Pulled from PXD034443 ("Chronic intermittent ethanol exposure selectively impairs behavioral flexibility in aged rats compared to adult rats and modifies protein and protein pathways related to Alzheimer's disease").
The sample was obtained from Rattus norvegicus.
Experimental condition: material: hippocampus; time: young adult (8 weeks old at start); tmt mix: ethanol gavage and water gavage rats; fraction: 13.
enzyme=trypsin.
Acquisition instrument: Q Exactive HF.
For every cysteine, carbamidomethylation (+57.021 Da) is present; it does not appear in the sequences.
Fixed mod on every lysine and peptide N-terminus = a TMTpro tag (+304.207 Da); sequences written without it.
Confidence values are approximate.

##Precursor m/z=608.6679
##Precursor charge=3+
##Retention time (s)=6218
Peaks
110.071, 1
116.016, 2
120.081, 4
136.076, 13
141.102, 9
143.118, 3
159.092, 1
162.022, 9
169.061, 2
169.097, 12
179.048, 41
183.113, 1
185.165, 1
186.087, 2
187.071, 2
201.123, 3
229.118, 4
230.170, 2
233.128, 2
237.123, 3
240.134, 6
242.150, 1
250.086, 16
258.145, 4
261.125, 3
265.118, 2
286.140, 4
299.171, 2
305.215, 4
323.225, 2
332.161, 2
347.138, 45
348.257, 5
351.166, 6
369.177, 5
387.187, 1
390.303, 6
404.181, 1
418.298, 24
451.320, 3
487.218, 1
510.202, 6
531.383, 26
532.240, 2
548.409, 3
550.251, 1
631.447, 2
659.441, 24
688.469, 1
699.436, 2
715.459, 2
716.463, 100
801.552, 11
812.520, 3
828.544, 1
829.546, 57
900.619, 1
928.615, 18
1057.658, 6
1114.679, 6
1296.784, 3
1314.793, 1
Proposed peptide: ILQGLVEGVTYPAC, confident, 99%
Chemical formula: C76[13C]7H135N17[15N]2O24S
Backbone bonds with an ion: 12 of 13
Neutral mass: 1822.982 Da
Order not shown by the fragments: V9-T10
Identified fragments:
136.08  immonium Y
141.10  int(PA-CO)
169.06  int(EG-H2O)
169.10  int(PA)
179.05  y1
183.11  int(VT-H2O)
186.09  int(QG)
187.07  int(EG)
201.12  int(VT)
229.12  int(VE)
233.13  int(YP-CO)
237.12  int(TY-CO)
240.13  int(GVT-H2O)
242.15  int(LQ)
250.09  y2
258.15  int(GVT)
261.13  int(YP)
265.12  int(TY)
286.14  int(VEG)
299.17  int(LQG)
305.22  whole tag
332.16  int(YPA)
347.14  y3
387.19  int(EGVT)
390.30  a1
418.30  b1
510.20  y4
531.38  b2
631.45  a3
659.44  b3
688.47  a4
699.44  b4-NH3
716.46  b4
801.55  a5
812.52  b5-NH3
829.55  b5
900.62  a6
928.62  b6
1057.66  b7
1114.68  b8
1296.78  b10-H2O
1314.79  b10